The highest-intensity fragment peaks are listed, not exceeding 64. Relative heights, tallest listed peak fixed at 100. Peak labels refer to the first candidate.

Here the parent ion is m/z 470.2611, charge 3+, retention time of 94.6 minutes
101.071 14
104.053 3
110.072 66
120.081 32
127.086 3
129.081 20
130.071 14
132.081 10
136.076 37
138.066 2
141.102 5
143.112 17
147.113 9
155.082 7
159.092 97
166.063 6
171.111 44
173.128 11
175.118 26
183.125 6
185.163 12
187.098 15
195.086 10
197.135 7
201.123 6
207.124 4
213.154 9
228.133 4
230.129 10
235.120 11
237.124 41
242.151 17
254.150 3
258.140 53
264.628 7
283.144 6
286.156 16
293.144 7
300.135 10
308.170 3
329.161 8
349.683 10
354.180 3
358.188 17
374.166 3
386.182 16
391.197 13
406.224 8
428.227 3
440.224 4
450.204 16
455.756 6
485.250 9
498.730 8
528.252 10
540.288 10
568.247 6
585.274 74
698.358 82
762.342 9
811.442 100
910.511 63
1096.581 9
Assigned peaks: y1 at 175.118; y3 at 391.197; y4 at 528.252; y4^2+ at 264.628; y5 at 585.274; y5^2+ at 293.144; y6 at 698.358; y6^2+ at 349.683; y7 at 811.442; y7^2+ at 406.224; y8 at 910.511; y8^2+ at 455.756; y9 at 1096.581; b2 at 171.111; b3 at 242.151; y2-H2O at 286.156; y3-NH3 at 374.166; y3-H2O^2+ at 187.098; y5-NH3 at 568.247; y9-NH3^2+ at 540.288; internal GH at 195.086; internal LGH at 308.170; internal AAW at 329.161; internal GAAW at 386.182; internal AAWV at 428.227; imm H at 110.072; imm W at 159.092
Proposed peptide: IGAAWVILGHSER
Conf.: 99%
Could also be: none found
Modified residues: none | Calculated monoisotopic mass: 1407.7623 Da | Specificity: one end was not made by the enzyme | Residues whose order the peaks leave open: I1-G2, S11-E12

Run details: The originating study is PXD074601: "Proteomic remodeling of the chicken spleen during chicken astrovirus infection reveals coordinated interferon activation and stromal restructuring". Derived from Gallus gallus. Sample conditions: strain: specific-pathogen-free White Leghorn; material: spleen; time: 4 days post-infection. The sample was digested using trypsin. Source instrument: Q Exactive.